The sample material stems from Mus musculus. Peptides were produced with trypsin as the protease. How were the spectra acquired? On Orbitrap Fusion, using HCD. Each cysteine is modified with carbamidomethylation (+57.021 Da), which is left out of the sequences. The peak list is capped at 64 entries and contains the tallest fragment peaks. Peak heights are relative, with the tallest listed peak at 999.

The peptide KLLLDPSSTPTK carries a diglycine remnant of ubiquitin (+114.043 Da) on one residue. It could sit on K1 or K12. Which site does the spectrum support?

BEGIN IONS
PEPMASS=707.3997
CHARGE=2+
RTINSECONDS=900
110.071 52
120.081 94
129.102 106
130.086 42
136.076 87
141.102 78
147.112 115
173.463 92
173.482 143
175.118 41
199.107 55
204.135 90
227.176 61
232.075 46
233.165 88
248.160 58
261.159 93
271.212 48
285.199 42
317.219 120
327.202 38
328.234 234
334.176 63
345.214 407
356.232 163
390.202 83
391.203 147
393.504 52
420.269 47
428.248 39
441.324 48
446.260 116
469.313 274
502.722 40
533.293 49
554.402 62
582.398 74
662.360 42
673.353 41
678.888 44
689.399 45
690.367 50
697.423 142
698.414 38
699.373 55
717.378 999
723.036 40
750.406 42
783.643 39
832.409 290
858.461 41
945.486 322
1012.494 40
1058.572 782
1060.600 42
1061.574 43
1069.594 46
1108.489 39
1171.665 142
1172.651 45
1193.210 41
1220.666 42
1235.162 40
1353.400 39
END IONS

Ion evidence (y3+ at 345.214, y7+ at 717.378 and y10+ at 1058.572) fits K1, not K12. Position of the modification: K1. Written out: K(gg)LLLDPSSTPTK.

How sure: near certain
Ions assigned: 129.102 y1-H2O+, 130.086 y1-NH3+, 147.112 y1+, 199.107 int(TP), 227.176 int(LL), 248.160 y2+, 327.202 y3-H2O+, 328.234 a2+, 345.214 y3+, 356.232 b2+, 428.248 y4-H2O+, 446.260 y4+, 469.313 b3+, 533.293 y5+, 554.402 a4+, 582.398 b4+, 697.423 b5+, 699.373 y7-H2O+, 717.378 y7+, 832.409 y8+, 945.486 y9+, 1058.572 y10+, 1069.594 b9+, 1171.665 y11+